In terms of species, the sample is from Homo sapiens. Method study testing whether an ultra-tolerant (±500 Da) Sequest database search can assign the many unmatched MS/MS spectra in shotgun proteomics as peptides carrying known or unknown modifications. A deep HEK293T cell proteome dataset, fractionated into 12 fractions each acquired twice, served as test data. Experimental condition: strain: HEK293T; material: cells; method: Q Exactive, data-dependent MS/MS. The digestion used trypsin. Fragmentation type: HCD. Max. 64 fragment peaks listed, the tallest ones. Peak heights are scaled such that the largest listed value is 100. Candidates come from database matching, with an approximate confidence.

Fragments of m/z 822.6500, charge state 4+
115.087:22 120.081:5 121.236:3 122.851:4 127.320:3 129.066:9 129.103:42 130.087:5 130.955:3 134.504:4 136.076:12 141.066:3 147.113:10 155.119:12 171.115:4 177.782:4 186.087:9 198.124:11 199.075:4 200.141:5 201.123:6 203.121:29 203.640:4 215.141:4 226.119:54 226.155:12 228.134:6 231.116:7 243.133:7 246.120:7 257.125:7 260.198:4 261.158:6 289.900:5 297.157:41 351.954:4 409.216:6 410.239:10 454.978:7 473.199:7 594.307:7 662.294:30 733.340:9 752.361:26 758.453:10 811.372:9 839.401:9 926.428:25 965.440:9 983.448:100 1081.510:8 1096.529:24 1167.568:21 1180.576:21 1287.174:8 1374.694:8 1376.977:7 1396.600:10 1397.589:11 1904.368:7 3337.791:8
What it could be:
1. VMSNLVEHNGVLESEAGQPQALGSSGTC[+57.0215]SSLK picked at isotope +1	fairly confident
PTMs: carbamidomethylation on C28
Elemental formula: C135H224N40O51S2
Share of listed intensity explained: 66%
Bonds covered: 11 of 31
Taxon: Homo sapiens
Residues the ladder does not order: V1-M2, S3-G10, L12-Q20, G26-S30
Peak assignments:
  129.066 int(AG)
  129.103 y1-H2O
  130.087 y1-NH3
  147.113 y1
  171.115 int(LG)
  186.087 int(GQ)
  198.124 int(QP-CO)
  200.141 int(NL-CO)
  201.123 int(SL)
  203.121 a2
  215.141 int(LE-CO)
  226.119 int(QP)
  228.134 int(NL)
  231.116 b2
  243.133 int(LE)
  257.125 int(AGQ)
  260.198 y2
  297.157 int(PQA)
  410.239 int(PQAL)
  752.361 y7
  839.401 y8
  926.428 y9
  965.440 y10-H2O
  983.448 y10
  1081.510 b10
  1096.529 y11
  1167.568 y12
  1180.576 b11